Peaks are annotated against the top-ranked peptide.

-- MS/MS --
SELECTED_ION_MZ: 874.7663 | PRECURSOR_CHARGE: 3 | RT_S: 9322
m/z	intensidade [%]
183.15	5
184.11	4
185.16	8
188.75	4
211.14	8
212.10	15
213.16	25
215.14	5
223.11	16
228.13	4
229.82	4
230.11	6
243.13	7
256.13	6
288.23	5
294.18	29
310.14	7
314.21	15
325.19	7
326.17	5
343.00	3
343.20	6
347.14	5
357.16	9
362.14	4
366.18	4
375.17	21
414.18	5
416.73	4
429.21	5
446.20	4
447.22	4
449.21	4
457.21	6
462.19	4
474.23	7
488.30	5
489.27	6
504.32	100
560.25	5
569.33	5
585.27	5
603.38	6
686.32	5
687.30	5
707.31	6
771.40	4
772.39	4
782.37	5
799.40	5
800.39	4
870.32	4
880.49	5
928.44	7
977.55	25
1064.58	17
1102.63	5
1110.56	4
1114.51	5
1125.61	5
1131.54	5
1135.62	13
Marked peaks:
* 504.32 = y(4)
* 294.18 = y(2)
* 977.55 = y(8)
* 375.17 = int. PNY
* 1064.58 = y(9)
* 212.10 = b(2)-H2O
* 1135.62 = y(10)
* 357.16 = int. PMQ
* 211.14 = int. PI
* 243.13 = int. LE
* 325.19 = b(3)-H2O
* 928.44 = b(8)-H2O
* 474.23 = b(4)
* 256.13 = int. ASP
* 230.11 = b(2)
* 457.21 = b(4)-NH3
* 343.20 = b(3)
* 603.38 = y(5)
* 489.27 = y(8) 2+
* 183.15 = int. PI-CO
* 880.49 = y(7)
* 585.27 = b(5)-H2O
* 686.32 = b(6)-H2O
* 799.40 = b(7)-H2O
* 414.18 = int. QGPM
* 1131.54 = b(10)
* 1114.51 = b(10)-NH3
* 326.17 = b(3)-NH3
* 687.30 = b(6)-NH3
* 215.14 = int. TI
* 800.39 = b(7)-NH3
* 362.14 = int. MET
Match: QTIMETLEQGPMQASPNYVPIFK
Probability correct: 99%
Mods: none
Chemical formula: C117H184N28O36S2
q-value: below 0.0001
Protein match: Exocyst complex component 3 (Exoc3, Q6KAR6)
Protein's organism: Mus musculus
Precursor neutral mass: 2621.277 Da

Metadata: This one is from Mus musculus. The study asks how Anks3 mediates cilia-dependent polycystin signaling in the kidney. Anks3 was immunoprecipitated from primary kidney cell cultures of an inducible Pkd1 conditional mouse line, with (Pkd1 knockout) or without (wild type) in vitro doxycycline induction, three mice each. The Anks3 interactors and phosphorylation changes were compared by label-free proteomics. The sample: strain: Pkd1 flox/flox; Pax8rtTA; TetOCre; material: primary kidney cell culture; extract: anti-Anks3 immunoprecipitate, 75 kDa gel band. The peptides result from digestion with trypsin. The mass spectrometer used for acquisition was Q Exactive Plus.